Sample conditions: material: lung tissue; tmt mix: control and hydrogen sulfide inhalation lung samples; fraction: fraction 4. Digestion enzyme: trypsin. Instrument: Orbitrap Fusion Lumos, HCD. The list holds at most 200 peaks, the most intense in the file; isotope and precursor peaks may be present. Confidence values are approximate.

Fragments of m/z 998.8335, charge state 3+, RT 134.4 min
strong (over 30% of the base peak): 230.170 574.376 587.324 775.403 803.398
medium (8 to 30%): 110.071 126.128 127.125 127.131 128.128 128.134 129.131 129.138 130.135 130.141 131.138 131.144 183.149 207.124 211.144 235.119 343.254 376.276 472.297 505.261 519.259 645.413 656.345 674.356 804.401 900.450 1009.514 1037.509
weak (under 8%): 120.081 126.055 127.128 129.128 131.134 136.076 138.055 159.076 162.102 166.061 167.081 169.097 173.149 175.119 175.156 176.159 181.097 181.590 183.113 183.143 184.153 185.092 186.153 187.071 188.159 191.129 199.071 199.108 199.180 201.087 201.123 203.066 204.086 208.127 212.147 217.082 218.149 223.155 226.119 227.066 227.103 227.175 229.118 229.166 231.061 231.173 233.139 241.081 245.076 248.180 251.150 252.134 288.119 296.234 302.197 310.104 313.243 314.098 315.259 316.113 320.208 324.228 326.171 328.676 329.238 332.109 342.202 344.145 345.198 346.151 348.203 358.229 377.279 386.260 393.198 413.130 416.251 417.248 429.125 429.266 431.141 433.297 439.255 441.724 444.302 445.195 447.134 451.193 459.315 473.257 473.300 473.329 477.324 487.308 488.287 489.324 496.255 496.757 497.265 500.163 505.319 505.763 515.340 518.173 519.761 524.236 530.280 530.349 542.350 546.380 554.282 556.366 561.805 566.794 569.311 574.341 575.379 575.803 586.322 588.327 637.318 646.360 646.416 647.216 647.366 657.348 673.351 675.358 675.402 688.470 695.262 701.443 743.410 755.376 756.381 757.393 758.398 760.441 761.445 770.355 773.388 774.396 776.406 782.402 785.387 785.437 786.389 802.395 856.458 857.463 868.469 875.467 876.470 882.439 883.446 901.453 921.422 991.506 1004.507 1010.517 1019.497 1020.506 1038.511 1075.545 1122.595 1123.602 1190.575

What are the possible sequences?
[TMT6plex]-IEDSEPHIPLIDDTDAEDDAPTK[TMT6plex], confident

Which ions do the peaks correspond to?
803.398,b5
587.324,b3
230.170,intact tag
574.376,y3
775.403,a5
674.356,b4
900.450,b6
645.413,y4
804.401,b5 M+1
207.124,int. PH-CO
183.149,int. IP-CO
130.141,reporter
376.276,y1
129.131,reporter
211.144,int. IP
110.071,immonium H
131.138,reporter
128.134,reporter
131.144,reporter
130.135,reporter
1037.509,b7
235.119,int. PH
1009.514,a7
472.297,b2
127.131,reporter
129.138,reporter
128.128,reporter
343.254,b1
519.259,b7++
127.125,reporter
656.345,b4-H2O
126.128,reporter
785.387,b5-H2O
776.406,a5 M+1
588.327,b3 M+1
315.259,a1
760.441,y5
477.324,y2
439.255,int. PLID
901.453,b6 M+1
675.358,b4 M+1
575.379,y3 M+1
646.416,y4 M+1
1038.511,b7 M+1
646.360,a4
1075.545,y8
875.467,y6
519.761,b7++ M+1
1010.517,a7 M+1
199.071,int. SE-H2O
1004.507,y7
324.228,int. IPL
554.282,int. PLIDD
217.082,int. SE
199.180,int. LI-CO
314.098,int. EDS-H2O
786.389,b5-H2O M+1
231.173,intact tag M+1
761.445,y5 M+1
332.109,int. EDS
444.302,a2
227.103,int. EP
451.193,int. SEPH
231.061,int. DD
223.155,int. HI-CO
473.300,b2 M+1
882.439,b6-H2O
1190.575,y9
184.153,int. IP-CO M+1
187.071,int. DA
657.348,b4-H2O M+1
447.134,int. DDTD
169.097,int. AP
344.145,int. IDD
348.203,int. PHI
203.066,int. DS
556.366,y3-H2O
342.202,int. LID
201.087,int. AE
316.113,int. DAE
377.279,y1 M+1
431.141,int. DAED
245.076,int. ED
212.147,int. IP M+1
159.076,int. DA-CO
575.803,b8++
647.366,a4 M+1
229.118,int. ID
883.446,b6-H2O M+1
131.134,reporter
566.794,b8-H2O++
199.108,int. PT
743.410,y5-NH3
129.128,reporter
459.315,y2-H2O
201.123,int. ID-CO
569.311,b3-H2O
876.470,y6 M+1
445.195,int. IDDT
1020.506,b7-H2O M+1
288.119,int. TDA
227.066,int. ED-H2O
181.097,int. PT-H2O
127.128,reporter
1019.497,b7-H2O
251.150,int. HI
227.175,int. LI
208.127,int. PH-CO M+1